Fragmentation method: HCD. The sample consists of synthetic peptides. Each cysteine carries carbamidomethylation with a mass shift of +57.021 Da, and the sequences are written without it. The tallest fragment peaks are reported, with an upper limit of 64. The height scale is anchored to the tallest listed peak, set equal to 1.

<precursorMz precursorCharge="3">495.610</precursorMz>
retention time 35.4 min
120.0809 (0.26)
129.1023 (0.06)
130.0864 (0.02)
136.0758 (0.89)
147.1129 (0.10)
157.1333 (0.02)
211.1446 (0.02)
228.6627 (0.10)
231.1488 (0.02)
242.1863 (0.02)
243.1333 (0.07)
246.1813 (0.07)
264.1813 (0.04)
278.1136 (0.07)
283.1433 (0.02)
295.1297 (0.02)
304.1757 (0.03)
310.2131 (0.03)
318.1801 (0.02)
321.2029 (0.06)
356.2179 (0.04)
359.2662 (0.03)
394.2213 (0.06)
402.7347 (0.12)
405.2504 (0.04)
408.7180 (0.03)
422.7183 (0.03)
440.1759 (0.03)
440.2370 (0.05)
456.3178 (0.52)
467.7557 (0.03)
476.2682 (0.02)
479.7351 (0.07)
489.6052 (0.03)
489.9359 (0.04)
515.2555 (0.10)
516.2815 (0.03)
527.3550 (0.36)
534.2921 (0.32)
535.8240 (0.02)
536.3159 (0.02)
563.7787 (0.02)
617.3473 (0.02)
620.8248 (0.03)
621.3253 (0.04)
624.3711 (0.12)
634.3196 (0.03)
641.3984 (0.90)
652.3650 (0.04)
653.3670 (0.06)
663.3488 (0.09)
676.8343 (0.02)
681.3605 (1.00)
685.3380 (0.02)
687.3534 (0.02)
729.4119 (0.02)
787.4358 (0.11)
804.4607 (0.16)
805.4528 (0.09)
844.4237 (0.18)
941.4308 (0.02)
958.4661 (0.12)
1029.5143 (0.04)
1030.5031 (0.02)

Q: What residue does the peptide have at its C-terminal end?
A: It is lysine (K).

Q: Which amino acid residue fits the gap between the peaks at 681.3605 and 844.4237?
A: gap=163.0632; residue=tyrosine (Y); residue mass=163.0633

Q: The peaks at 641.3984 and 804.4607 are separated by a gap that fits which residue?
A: Here the gap is 163.0623, a match for tyrosine (Y) with its residue mass of 163.0633.

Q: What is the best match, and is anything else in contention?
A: KIYEFYNAPIVK
ID confidence: 99%

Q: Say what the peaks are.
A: 681.3605 = b5 | 641.3984 = y6 | 136.0758 = immonium Y | 456.3178 = y4 | 527.3550 = y5 | 534.2921 = b4 | 120.0809 = immonium F | 844.4237 = b6 | 804.4607 = y7 | 624.3711 = y6-NH3 | 402.7347 = y7^2 | 958.4661 = b7 | 787.4358 = y7-NH3 | 515.2555 = b8^2 | 147.1129 = y1 | 228.6627 = y4^2 | 663.3488 = b5-H2O | 278.1136 = int YN | 246.1813 = y2 | 479.7351 = b7^2 | 394.2213 = y7-NH3^2 | 653.3670 = a5 | 321.2029 = y6^2 | 129.1023 = y1-H2O | 489.9359 = p-NH3^3 | 405.2504 = b3 | 264.1813 = y5^2 | 489.6052 = p-H2O^3 | 422.7183 = b6^2 | 516.2815 = b4-H2O | 467.7557 = y8-NH3^2 | 310.2131 = int PIV | 359.2662 = y3 | 130.0864 = y1-NH3 | 211.1446 = int PI | 242.1863 = b2 | 476.2682 = y8^2 | 563.7787 = b9^2